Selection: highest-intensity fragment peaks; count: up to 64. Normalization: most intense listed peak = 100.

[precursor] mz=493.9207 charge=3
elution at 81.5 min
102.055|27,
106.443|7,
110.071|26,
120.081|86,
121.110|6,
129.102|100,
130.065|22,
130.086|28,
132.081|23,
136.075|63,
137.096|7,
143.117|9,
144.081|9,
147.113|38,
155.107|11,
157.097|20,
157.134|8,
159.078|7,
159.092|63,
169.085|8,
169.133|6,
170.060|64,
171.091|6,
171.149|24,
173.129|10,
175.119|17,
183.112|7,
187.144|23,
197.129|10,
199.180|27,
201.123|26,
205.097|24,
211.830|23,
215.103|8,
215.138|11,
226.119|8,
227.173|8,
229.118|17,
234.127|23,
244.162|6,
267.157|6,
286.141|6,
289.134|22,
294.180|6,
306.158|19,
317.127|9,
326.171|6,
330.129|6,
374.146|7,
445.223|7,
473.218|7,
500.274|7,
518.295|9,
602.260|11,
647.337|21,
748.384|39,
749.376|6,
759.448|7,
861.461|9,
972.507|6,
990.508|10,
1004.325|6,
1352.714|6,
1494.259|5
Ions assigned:
* 147.113 = y(1)
* 518.295 = y(4)
* 647.337 = y(5)
* 748.384 = y(6)
* 861.461 = y(7)
* 990.508 = y(8)
* 129.102 = y(1)-H2O
* 130.086 = y(1)-NH3
* 972.507 = y(8)-H2O
* 306.158 = a(2)
* 286.141 = internal-GVE
* 473.218 = internal-ELTE
* 102.055 = Imm-E
* 120.081 = Imm-F
* 159.092 = Imm-W
* 749.376 = y(6) M+1
Peptide matches:
1. WFGVELTEENKK (near certain)
Modified residues: none; Chemical formula: C68H102N16O21; Calculated mass: 1478.7405 Da; Mass error: -0.2 ppm; Neutral mass: 1478.740 Da

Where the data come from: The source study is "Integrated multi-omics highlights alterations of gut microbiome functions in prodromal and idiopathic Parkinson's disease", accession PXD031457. Recorded for this sample: organism: human gut metagenome; material: feces. The enzyme used for digestion was trypsin. The instrument in this experiment was Q Exactive HF.